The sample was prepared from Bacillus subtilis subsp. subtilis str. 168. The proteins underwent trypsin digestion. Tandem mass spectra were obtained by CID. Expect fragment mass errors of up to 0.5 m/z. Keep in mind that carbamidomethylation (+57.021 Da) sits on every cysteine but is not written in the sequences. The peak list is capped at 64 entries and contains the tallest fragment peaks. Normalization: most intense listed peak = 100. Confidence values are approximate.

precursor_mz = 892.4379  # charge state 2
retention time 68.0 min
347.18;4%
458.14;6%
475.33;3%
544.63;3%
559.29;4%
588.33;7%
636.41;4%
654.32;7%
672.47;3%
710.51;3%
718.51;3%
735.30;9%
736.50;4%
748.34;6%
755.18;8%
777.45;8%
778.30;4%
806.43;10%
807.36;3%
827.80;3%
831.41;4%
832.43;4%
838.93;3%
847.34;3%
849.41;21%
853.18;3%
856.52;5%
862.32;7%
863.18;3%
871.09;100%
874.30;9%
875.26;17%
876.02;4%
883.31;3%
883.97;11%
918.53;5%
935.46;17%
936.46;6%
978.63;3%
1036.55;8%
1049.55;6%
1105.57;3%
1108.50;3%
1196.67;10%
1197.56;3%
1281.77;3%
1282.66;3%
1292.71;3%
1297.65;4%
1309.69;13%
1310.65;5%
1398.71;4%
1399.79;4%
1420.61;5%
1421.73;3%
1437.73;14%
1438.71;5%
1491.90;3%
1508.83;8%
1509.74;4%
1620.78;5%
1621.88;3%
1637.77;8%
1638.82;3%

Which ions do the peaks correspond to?
- y3 +AEK, 347.18
- y4 +Q, 475.33
- y6 +CL, 748.34
- y7 +T, 849.41
- y9 +AE, 1049.55
- y10 +F, 1196.67
- y11 +T, 1297.65
- y12 +T, 1398.71
- b6, 735.30
- b7 +A, 806.43
- b8 +E, 935.46
- b9 +T, 1036.55
- b11 +CL, 1309.69
- b12 +Q, 1437.73
- b13 +A, 1508.83
- b13(2+), 755.18
- b14 +E, 1637.77
- y7-18, 831.41
- b6-17, 718.51
- b8-17, 918.53
- b11-17, 1292.71
- b12-17, 1420.61
- b14-17, 1620.78
- b6 isotope, 736.50
- b7 isotope, 807.36
- b8 isotope, 936.46
- y10 isotope, 1197.56
- b11 isotope, 1310.65
- y12 isotope, 1399.79
- b12-17 isotope, 1421.73
- b12 isotope, 1438.71
- b13 isotope, 1509.74
- b14-17 isotope, 1621.88
- b14 isotope, 1638.82

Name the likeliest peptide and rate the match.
{"[Carbamyl]-SVRTTFAETCLQAEK": "90%"}

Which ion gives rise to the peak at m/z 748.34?
That's y6 at m/z 748.34, in other words the last 6 residues (CLQAEK), charge 1+.

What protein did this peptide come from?
Phosphoserine phosphatase (serB, P94512), residues 18 to 32.

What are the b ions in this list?
b6, b7, b8, b9, b11, b12, b13 and b14.

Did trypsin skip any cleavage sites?
Missed after R3; count 1.